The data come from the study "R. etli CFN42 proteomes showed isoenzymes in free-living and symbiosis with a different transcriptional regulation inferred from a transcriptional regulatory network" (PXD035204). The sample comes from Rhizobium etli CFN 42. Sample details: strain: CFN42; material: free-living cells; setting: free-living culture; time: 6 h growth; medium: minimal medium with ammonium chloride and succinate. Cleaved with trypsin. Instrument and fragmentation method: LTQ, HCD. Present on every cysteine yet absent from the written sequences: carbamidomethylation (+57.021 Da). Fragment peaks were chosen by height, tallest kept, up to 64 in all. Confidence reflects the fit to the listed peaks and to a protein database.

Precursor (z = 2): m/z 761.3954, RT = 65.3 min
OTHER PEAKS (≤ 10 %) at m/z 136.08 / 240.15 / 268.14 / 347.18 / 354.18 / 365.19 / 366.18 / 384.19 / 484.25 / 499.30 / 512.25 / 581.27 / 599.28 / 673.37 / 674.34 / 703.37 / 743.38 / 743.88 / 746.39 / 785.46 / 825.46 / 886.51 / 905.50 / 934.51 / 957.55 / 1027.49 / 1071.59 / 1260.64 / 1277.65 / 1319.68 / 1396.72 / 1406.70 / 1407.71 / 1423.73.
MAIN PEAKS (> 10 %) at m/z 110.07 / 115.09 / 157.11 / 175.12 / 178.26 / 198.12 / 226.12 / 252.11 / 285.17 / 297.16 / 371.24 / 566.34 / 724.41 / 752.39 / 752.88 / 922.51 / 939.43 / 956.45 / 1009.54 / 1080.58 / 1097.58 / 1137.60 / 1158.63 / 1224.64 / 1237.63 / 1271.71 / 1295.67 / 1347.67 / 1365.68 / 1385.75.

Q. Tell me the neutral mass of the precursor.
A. Taking the proton mass 1.00728 off the m/z and then multiplying by 2 gives 1520.776 Da.

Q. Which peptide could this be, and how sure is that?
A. RQPLAPPSSYYSR
Probability correct: 99%
Other contenders: none close

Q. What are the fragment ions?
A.
m/z 136.08: immonium Y
m/z 157.11: y1-18
m/z 175.12: y1
m/z 268.14: b2-17
m/z 285.17: b2
m/z 365.19: b3-17
m/z 566.34: b5
m/z 674.34: b12^2+
m/z 752.39: prec-18^2+
m/z 752.88: prec-17^2+
m/z 934.51: b9
m/z 939.43: y8-17
m/z 956.45: y8
m/z 1027.49: y9
m/z 1097.58: b10
m/z 1237.63: y11
m/z 1260.64: b11
m/z 1319.68: a12
m/z 1347.67: b12
m/z 1365.68: y12

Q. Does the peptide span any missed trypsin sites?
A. Missed sites: 1, after R1.

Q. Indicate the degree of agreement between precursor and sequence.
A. We calculate m/z 761.3941, so the error is +1.8 ppm.

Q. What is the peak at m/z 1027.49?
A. m/z 1027.49 = y9; the last 9 residues (APPSSYYSR), charge 1+.